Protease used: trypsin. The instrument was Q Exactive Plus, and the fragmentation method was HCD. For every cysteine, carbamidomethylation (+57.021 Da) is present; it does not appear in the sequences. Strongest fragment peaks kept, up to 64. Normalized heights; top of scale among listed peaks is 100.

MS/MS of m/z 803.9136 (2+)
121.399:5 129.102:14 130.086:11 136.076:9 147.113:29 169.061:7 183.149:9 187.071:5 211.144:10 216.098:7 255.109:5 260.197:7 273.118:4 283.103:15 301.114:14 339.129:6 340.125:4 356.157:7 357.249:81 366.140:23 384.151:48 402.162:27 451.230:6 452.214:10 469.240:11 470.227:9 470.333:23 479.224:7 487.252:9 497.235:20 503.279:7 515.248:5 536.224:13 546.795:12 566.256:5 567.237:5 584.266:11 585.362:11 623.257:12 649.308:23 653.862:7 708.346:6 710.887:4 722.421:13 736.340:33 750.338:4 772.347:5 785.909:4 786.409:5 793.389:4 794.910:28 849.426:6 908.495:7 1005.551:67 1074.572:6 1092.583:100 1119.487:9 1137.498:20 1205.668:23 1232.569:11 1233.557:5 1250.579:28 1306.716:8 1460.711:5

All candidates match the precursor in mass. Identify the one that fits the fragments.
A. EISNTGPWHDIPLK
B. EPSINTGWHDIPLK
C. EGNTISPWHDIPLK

Select C (EGNTISPWHDIPLK). Matched b and y fragment ions: 12 for A, 10 for B and 22 for C.

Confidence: 99%
What each peak is: y1-18 (129.102), y1-17 (130.086), y1 (147.113), b2-18 (169.061), int IP-28 (183.149), b2 (187.071), int IP (211.144), int NT (216.098), y2 (260.197), a3 (273.118), b3-18 (283.103), b3 (301.114), y3 (357.249), b4-18 (384.151), b4 (402.162), y4 (470.333), a5 (487.252), b5-18 (497.235), y8(2+) (503.279), b5 (515.248), int PWHD (536.224), y9(2+) (546.795), b6-18 (584.266), y5 (585.362), int PWHDI (649.308), y11(2+) (653.862), y12(2+) (710.887), y6 (722.421), precursor-18(2+) (794.910), y7 (908.495), y8 (1005.551), y9-18 (1074.572), y9 (1092.583), b10-18 (1119.487), b10 (1137.498), y10 (1205.668), b11-18 (1232.569), b11-17 (1233.557), b11 (1250.579), y11 (1306.716), b13 (1460.711)